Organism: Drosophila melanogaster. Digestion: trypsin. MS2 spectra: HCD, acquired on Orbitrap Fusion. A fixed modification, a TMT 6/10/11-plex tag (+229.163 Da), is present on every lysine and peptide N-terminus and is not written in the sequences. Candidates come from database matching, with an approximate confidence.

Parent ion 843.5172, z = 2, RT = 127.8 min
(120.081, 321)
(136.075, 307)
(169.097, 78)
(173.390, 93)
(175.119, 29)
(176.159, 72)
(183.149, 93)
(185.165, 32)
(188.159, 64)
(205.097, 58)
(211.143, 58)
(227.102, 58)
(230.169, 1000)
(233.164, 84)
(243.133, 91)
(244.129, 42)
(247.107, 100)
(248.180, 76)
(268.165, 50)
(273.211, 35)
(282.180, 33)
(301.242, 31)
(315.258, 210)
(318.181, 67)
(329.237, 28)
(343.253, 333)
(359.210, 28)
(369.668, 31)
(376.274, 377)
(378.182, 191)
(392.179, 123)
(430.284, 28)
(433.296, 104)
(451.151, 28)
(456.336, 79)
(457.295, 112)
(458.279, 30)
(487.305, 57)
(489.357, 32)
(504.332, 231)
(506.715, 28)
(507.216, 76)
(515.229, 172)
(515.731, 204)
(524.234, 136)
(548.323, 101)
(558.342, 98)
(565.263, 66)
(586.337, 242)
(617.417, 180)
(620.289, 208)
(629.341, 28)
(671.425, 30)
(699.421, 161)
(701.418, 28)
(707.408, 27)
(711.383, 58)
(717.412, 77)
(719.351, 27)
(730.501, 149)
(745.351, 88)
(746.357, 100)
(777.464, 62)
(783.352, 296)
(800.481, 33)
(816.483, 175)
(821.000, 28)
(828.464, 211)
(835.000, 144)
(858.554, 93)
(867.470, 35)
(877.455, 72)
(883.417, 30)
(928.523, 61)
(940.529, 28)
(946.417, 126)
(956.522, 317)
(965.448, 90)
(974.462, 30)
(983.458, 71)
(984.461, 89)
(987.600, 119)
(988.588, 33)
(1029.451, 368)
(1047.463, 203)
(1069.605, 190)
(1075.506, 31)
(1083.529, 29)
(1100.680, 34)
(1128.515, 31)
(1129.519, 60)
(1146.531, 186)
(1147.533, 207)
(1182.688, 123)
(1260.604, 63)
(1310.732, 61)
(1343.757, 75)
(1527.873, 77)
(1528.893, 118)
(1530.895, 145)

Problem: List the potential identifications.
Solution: LNELEQLLQK
Reliability: 90%
Close rivals: n/a

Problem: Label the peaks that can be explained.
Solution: 376.274 (y1), 504.332 (y2), 617.417 (y3), 730.501 (y4), 858.554 (y5), 987.600 (y6), 1100.680 (y7), 1343.757 (y9), 343.253 (b1), 457.295 (b2), 586.337 (b3), 699.421 (b4), 828.464 (b5), 956.522 (b6), 1069.605 (b7), 1182.688 (b8), 487.305 (y2-NH3), 315.258 (a1), 558.342 (a3), 671.425 (a4), 928.523 (a6), 835.000 (parent-NH3 2+), 230.169 (cleaved tag)